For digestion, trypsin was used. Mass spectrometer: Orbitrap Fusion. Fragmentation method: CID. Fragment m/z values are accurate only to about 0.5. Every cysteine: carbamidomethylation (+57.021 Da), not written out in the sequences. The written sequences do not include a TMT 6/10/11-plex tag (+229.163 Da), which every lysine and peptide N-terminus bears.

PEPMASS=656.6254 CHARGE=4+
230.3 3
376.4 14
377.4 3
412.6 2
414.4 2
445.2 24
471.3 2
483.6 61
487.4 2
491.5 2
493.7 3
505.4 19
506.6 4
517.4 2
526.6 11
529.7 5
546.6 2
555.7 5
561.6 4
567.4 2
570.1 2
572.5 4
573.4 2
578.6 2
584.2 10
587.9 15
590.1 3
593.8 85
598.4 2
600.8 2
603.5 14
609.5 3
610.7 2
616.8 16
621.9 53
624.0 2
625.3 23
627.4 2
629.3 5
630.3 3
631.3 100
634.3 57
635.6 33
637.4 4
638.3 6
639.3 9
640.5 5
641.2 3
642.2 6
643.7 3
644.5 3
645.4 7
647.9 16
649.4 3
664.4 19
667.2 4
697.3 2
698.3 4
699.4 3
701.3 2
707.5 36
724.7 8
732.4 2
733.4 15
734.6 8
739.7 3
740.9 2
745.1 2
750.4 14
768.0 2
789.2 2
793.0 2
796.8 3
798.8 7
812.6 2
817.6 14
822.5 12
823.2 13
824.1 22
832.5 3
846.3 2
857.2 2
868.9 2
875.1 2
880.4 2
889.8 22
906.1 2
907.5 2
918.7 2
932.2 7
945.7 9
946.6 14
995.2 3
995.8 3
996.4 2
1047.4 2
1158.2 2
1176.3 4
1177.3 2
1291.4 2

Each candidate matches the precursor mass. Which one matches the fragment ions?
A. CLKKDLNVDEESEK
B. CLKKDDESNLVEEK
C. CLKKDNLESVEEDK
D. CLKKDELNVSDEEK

It is B, CLKKDDESNLVEEK. Series b and y, matched ions: 11 for A, 26 for B, 11 for C and 13 for D.

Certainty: secure
Matched peaks:
- y(1), 376.4
- y(1)+i, 377.4
- y(2)-18, 487.4
- y(2), 505.4
- y(2)+i, 506.6
- b(7)(3+), 526.6
- b(9)(3+), 593.8
- b(4)(2+), 609.5
- b(10)(3+), 631.3
- y(3), 634.3
- b(11)(3+), 664.4
- b(12)(3+), 707.5
- y(4), 733.4
- b(13)(3+), 750.4
- b(7)(2+), 789.2
- b(9)(2+), 889.8
- b(11)(2+), 995.8